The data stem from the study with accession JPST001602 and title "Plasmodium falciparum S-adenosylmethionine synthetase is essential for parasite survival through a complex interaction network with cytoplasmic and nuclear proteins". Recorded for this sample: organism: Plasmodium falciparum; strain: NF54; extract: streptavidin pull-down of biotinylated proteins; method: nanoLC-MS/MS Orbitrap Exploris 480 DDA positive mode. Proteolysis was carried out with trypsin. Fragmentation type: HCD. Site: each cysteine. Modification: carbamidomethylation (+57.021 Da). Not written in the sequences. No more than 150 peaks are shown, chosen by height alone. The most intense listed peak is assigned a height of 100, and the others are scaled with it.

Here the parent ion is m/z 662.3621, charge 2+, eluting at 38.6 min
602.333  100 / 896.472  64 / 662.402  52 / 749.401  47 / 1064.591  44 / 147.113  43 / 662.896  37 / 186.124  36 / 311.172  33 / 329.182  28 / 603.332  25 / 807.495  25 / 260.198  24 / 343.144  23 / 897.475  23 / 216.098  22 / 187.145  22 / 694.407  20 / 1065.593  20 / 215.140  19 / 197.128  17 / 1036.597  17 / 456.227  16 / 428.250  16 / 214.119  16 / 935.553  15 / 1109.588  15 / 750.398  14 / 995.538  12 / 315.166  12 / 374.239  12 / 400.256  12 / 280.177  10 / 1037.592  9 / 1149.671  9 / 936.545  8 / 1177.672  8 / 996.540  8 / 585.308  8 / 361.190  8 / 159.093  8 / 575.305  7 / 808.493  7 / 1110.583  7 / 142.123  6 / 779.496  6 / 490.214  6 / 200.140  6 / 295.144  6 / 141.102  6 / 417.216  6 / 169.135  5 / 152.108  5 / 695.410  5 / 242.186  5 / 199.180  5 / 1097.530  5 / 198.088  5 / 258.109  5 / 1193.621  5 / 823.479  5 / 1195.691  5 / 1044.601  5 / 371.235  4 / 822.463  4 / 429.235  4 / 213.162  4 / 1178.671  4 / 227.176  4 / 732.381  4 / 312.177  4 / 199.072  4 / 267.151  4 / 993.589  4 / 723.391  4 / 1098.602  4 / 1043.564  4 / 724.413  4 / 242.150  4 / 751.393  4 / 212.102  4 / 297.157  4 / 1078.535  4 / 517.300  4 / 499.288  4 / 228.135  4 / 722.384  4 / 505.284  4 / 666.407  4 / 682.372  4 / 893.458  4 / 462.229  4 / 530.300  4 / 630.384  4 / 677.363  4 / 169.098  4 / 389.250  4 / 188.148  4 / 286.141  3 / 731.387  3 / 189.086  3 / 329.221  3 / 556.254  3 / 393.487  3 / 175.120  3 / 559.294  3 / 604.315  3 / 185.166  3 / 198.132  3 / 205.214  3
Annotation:
ion	m/z
y1 +K	147.113
y2 +I	260.198
y3 +N	374.239
y4 +M	505.284
y5 +P	602.333
y6 +F	749.401
y7 +F	896.472
y8 +V	995.538
y9 +N	1109.588
b2 +LT	215.140
b3 +N	329.182
b4 +V	428.250
b6 +FF	722.384
y2-H2O	242.186
y5-NH3	585.308
y6-NH3	732.381
b2-H2O	197.128
b3-H2O	311.172
a2	187.145
a4	400.256
NV-CO internal	186.124
TN-H2O internal	198.088
NI-CO internal	200.140
NV internal	214.119
TN internal	216.098
NI internal	228.135
FF-CO internal	267.151
FF internal	295.144
TNV-H2O internal	297.157
TNV internal	315.166
PMN internal	343.144
NVF internal	361.190
PMNI internal	456.227
FPMN internal	490.214
a2 isotope	188.148
b2-H2O isotope	198.132
b3-H2O isotope	312.177
y5 isotope	603.332
y6 isotope	750.398
y7 isotope	897.475
y8 isotope	996.540
y9 isotope	1110.583
Best hit: LTNVFFPMNIK, 99%
Modifications: none | Chemical formula: C63H98N14O15S | Theoretical neutral mass: 1322.7057 Da | Precursor mass error: +3.0 ppm | Explained intensity: 59% | Backbone bonds with an ion: 9 of 10 | Order not fixed by the main ion series: L1-T2